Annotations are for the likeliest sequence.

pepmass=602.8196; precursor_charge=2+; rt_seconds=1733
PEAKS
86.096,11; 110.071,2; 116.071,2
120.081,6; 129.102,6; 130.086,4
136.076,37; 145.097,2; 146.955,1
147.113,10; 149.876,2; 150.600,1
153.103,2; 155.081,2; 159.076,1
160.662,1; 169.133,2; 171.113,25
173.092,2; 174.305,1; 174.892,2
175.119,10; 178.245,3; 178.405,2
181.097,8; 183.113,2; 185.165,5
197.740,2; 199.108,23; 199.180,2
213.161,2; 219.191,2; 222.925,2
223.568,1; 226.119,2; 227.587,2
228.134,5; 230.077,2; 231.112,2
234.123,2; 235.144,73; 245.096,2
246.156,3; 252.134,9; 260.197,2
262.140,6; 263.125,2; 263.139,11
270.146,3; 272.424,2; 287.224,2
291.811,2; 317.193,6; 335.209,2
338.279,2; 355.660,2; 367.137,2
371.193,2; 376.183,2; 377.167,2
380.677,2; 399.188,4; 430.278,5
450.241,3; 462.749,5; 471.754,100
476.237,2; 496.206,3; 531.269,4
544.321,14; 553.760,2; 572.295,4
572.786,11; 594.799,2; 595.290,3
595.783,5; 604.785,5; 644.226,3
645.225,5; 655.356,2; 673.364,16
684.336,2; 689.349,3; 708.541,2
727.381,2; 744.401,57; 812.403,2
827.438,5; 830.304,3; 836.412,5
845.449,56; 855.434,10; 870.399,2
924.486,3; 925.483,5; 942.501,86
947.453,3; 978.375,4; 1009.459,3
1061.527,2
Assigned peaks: 175.119 y1+ +R, 246.156 y2+ +A, 317.193 y3+ +A, 430.278 y4+ +L, 544.321 y5+ +N, 673.364 y6+ +E, 744.401 y7+ +A, 845.449 y8+ +T, 942.501 y9+ +P, 471.754 y9++, 263.139 b2+ +YV, 655.356 y6-H2O+, 727.381 y7-NH3+, 827.438 y8-H2O+, 924.486 y9-H2O+, 925.483 y9-NH3+, 462.749 y9-H2O++, 235.144 a2+, 145.097 int(TA-CO), 155.081 int(TA-H2O), 171.113 int(PT-CO), 173.092 int(TA), 181.097 int(PT-H2O), 199.108 int(PT), 228.134 int(NL), 252.134 int(PTA-H2O), 270.146 int(PTA), 399.188 int(PTAE), 86.096 imm(L/I), 136.076 imm(Y)
Possible peptides:
1. YVPTAENLAAR (confidence 99%)
Precursor mass error: -0.1 ppm
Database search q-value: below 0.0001
Precursor neutral mass: 1203.625 Da
Residues whose order the peaks leave open: Y1-V2

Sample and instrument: Organism(s): Prevotella intermedia ATCC 25611 = DSM 20706. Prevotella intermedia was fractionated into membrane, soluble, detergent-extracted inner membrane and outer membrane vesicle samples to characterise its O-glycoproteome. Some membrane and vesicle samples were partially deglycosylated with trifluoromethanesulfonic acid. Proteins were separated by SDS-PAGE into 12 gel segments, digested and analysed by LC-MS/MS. Experimental condition: strain: ATCC 25611. The proteins had been digested by trypsin. MS used: Orbitrap Fusion Lumos.